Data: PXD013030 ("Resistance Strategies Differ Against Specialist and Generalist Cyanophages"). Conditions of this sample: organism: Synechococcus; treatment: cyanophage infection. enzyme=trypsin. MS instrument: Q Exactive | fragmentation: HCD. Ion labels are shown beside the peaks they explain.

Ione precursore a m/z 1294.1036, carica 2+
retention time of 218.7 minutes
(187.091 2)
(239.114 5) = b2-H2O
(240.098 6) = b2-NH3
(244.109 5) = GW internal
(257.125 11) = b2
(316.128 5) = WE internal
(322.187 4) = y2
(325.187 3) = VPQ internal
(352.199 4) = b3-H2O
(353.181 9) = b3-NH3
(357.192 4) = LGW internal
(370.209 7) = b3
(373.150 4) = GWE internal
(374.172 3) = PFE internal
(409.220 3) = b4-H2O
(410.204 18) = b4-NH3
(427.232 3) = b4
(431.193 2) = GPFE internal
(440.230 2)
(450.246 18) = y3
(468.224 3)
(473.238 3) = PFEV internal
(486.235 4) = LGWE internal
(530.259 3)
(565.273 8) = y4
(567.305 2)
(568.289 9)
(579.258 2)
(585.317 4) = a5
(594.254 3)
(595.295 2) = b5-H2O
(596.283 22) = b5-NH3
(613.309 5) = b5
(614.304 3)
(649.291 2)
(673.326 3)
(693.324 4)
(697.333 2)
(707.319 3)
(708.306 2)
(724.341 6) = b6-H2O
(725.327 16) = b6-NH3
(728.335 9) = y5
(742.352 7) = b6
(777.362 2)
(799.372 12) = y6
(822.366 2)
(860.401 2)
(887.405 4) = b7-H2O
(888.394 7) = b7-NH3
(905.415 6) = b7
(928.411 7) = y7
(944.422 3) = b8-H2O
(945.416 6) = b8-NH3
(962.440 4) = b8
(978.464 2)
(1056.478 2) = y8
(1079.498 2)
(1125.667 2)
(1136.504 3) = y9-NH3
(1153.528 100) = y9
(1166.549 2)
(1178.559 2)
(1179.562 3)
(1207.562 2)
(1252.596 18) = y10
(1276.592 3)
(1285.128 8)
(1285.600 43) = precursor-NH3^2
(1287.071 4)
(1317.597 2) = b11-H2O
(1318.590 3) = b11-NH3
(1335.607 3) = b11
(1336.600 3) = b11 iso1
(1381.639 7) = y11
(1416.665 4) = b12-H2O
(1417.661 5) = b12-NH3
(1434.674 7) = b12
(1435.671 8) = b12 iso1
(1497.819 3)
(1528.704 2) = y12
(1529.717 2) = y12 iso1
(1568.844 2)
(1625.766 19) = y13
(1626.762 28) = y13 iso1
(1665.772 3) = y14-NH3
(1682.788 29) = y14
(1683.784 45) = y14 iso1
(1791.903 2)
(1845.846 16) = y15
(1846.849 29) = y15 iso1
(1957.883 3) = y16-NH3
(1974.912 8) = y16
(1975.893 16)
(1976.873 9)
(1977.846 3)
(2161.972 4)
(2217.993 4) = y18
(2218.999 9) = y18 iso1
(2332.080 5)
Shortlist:
1. QQLGWEYGPFEVPQEAYDQFR (very strong, 99%)
Mods: none | Monoisotopic mass: 2586.1816 Da | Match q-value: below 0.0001 | Order taken from the database: F20-R21